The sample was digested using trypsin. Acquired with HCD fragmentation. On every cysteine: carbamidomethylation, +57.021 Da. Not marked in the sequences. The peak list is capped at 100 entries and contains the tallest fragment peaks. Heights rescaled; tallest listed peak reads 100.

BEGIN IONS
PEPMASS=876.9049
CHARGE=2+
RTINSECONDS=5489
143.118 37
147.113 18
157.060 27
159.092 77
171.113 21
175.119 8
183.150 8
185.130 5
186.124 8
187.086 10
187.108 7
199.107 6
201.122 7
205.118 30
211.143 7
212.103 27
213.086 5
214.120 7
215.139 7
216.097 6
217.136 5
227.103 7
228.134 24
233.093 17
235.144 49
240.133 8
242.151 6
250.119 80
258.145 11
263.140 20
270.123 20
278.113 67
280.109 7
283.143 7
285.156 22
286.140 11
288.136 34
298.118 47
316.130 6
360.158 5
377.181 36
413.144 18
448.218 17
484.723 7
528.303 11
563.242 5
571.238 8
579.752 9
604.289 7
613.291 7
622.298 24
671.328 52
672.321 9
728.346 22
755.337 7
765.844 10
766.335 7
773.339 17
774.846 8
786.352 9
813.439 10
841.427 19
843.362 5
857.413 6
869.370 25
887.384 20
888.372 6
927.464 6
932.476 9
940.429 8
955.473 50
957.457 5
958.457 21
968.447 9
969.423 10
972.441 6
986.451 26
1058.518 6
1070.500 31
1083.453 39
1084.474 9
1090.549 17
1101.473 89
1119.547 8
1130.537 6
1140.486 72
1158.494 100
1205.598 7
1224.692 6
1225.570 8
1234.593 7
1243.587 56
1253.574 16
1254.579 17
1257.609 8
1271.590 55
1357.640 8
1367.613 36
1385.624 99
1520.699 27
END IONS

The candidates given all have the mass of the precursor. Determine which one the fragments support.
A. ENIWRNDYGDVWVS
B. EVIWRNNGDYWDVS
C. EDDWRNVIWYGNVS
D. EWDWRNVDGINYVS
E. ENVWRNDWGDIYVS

D fits best.

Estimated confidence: 0.99
Ion assignments: 205.118 [y2+] | 316.130 [b2+] | 773.339 [b5+] | 887.384 [b6+] | 986.451 [b7+] | 1101.473 [b8+] | 1158.494 [b9+] | 579.752 [b9++] | 1271.590 [b10+] | 1385.624 [b11+] | 774.846 [b12++] | 187.108 [y2-H2O+] | 1119.547 [y10-NH3+] | 298.118 [b2-H2O+] | 413.144 [b3-H2O+] | 755.337 [b5-H2O+] | 869.370 [b6-H2O+] | 968.447 [b7-H2O+] | 969.423 [b7-NH3+] | 484.723 [b7-H2O++] | 1083.453 [b8-H2O+] | 1140.486 [b9-H2O+] | 571.238 [b9-NH3++] | 1253.574 [b10-H2O+] | 1367.613 [b11-H2O+] | 765.844 [b12-H2O++] | 766.335 [b12-NH3++] | 288.136 [a2+] | 958.457 [a7+] | 1243.587 [a10+] | 143.118 [int. GI-CO] | 171.113 [int. GI] | 186.124 [int. NV-CO] | 214.120 [int. NV] | 228.134 [int. IN] | 235.144 [int. YV-CO] | 250.119 [int. NY-CO] | 263.140 [int. YV] | 278.113 [int. NY] | 285.156 [int. GIN] | 286.140 [int. DGI] | 377.181 [int. NYV] | 448.218 [int. GINY] | 159.092 [imm(W)] | 1254.579 [b10-H2O+ iso1]